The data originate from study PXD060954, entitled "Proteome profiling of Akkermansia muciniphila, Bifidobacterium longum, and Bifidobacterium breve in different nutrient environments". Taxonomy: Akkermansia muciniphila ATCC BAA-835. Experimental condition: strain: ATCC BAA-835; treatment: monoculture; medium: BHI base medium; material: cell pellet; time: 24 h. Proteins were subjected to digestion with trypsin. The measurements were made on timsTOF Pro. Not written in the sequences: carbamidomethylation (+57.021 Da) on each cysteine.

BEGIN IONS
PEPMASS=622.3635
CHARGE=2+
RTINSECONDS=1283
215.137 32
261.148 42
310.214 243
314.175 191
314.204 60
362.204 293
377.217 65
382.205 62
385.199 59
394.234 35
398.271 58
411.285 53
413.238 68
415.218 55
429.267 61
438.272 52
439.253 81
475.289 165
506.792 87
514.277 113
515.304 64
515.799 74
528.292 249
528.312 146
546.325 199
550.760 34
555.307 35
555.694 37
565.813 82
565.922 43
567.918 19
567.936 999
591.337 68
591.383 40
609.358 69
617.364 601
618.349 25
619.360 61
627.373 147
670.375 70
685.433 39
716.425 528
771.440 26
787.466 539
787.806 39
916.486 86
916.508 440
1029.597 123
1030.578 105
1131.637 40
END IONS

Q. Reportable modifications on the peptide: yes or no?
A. No, there is none to report.

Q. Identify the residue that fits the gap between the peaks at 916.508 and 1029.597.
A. gap=113.089; residue=leucine or isoleucine (L/I); residue mass=113.084

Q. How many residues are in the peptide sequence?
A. A total of 13 residues.

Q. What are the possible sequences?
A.
1. LTLEAVAALTGGK (99%)

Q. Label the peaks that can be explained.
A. {"215.137": "b2", "310.214": "b3-H2O", "362.204": "y4", "394.234": "y9++", "413.238": "int(LEAV)", "415.218": "int(TLEA)", "439.253": "b4-H2O", "475.289": "y5", "506.792": "y11-NH3++", "515.304": "y11++", "528.312": "b5", "546.325": "y6", "609.358": "b6-H2O", "617.364": "y7", "627.373": "b6", "716.425": "y8", "787.466": "y9", "916.508": "y10", "1029.597": "y11"}

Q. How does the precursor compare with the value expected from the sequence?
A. By calculation the m/z is 622.3665, which means an error of -4.7 ppm.

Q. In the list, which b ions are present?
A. b2, b5 and b6.